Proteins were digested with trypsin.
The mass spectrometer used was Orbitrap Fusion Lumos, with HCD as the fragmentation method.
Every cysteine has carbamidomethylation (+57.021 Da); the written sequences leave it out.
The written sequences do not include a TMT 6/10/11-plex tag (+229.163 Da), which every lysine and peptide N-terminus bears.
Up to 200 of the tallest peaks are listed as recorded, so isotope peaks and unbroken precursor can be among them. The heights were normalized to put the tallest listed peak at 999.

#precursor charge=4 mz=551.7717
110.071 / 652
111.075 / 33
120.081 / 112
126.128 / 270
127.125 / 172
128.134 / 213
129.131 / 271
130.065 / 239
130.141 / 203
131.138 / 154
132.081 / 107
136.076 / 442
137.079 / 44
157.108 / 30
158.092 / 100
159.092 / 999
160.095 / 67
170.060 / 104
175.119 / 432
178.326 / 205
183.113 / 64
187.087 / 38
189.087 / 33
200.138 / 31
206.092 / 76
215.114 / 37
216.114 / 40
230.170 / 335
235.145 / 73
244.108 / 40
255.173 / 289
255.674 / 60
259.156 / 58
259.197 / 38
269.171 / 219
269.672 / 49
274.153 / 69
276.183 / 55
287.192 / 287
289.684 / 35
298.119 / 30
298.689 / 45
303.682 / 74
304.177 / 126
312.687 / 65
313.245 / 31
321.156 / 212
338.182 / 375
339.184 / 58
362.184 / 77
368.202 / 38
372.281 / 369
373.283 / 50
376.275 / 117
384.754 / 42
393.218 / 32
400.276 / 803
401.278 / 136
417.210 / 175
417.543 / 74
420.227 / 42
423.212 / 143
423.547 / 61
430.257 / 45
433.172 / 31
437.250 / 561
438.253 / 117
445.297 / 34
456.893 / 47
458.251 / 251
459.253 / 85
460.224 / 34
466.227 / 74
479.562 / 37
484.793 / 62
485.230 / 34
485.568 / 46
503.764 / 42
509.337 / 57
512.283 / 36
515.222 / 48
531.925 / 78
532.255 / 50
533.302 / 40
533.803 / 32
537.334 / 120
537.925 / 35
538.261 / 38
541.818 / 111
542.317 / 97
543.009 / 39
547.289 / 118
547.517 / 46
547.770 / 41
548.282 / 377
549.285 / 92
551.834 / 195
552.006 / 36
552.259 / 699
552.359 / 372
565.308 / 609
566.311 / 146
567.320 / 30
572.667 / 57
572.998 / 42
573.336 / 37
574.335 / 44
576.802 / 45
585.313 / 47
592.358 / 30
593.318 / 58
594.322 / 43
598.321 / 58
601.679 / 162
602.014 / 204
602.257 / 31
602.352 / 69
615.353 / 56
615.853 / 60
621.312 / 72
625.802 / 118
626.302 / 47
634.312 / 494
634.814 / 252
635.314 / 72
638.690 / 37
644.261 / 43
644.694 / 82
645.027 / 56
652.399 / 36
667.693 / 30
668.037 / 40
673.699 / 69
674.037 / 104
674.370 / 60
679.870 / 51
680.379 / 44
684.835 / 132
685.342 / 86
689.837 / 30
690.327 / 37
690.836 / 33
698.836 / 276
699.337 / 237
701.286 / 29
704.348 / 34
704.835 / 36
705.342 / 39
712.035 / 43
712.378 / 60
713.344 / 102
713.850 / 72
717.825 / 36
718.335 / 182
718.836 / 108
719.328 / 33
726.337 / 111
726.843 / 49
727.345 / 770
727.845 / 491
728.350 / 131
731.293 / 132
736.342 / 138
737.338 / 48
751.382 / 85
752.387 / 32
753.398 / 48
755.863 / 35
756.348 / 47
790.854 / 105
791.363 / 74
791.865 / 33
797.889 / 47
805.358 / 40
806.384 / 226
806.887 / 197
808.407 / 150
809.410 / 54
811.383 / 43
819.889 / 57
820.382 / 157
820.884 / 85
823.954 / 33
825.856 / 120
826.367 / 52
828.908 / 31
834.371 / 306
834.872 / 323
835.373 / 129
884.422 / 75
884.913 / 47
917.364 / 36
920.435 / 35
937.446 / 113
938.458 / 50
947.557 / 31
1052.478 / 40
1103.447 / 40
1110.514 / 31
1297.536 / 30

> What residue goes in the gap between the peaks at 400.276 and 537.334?
The separation is 137.058, consistent with histidine (H) at residue mass 137.059.

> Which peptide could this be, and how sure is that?
* GLHSENREDEGWQVYR	0.99

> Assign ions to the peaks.
y1 +R: 175.119
y2 +Y: 338.182
y3 +V: 437.250
y4 +Q: 565.308
y5 +W: 751.382
y6 +G: 808.407
y7 +E: 937.446
y8 +D: 1052.478
y11^2+ +NRE: 726.337
y12^2+ +E: 790.854
y13^2+ +S: 834.371
b1 +G: 287.192
b2 +L: 400.276
b3 +H: 537.334
b3^2+: 269.171
b4^2+ +S: 312.687
b7^2+ +ENR: 512.283
b8^2+ +E: 576.802
b9^2+ +D: 634.312
b9^3+: 423.212
b10^2+ +E: 698.836
b10^3+: 466.227
b11^2+ +G: 727.345
b11^3+: 485.230
b12^2+ +W: 820.382
b13^2+ +Q: 884.422
y1-H2O: 157.108
y1-NH3: 158.092
y2-NH3: 321.156
y3-NH3: 420.227
y4-NH3: 548.282
y7-H2O^2+: 460.224
y11-NH3^2+: 717.825
y13-NH3^2+: 825.856
b4-H2O^2+: 303.682
b5-H2O^2+: 368.202
b7-NH3^2+: 503.764
b9-NH3^2+: 625.802
b10-H2O^2+: 689.837
b10-NH3^2+: 690.327
b11-H2O^2+: 718.335
b12-H2O^2+: 811.383
a1: 259.197
a2: 372.281
a3: 509.337
p-NH3^4+: 547.517
int(GW-CO): 216.114
int(GW): 244.108
int(NRED): 515.222
Imm-H: 110.071
Imm-Y: 136.076
Imm-W: 159.092
tag ion: 230.170
tag reporter: 126.128
tag reporter: 127.125
tag reporter: 128.134
tag reporter: 129.131
tag reporter: 130.141
tag reporter: 131.138
Imm-H 13C: 111.075
Imm-Y 13C: 137.079
Imm-W 13C: 160.095
b3^2+ 13C: 269.672
y2 13C: 339.184
a2 13C: 373.283
b2 13C: 401.278
b9^3+ 13C: 423.547
y3 13C: 438.253
b11^3+ 13C: 485.568
p-NH3^4+ 13C: 547.770
y4-NH3 13C: 549.285
y4 13C: 566.311
y4 13C2: 567.320
b9-NH3^2+ 13C: 626.302
b9^2+ 13C: 634.814
b9^2+ 13C2: 635.314
b10^2+ 13C: 699.337
b11-H2O^2+ 13C: 718.836
y11^2+ 13C: 726.843
b11^2+ 13C: 727.845
b11^2+ 13C2: 728.350
y5 13C: 752.387
y12^2+ 13C: 791.363
y12^2+ 13C2: 791.865
y6 13C: 809.410
b12^2+ 13C: 820.884
y13^2+ 13C: 834.872
y13^2+ 13C2: 835.373
y7 13C: 938.458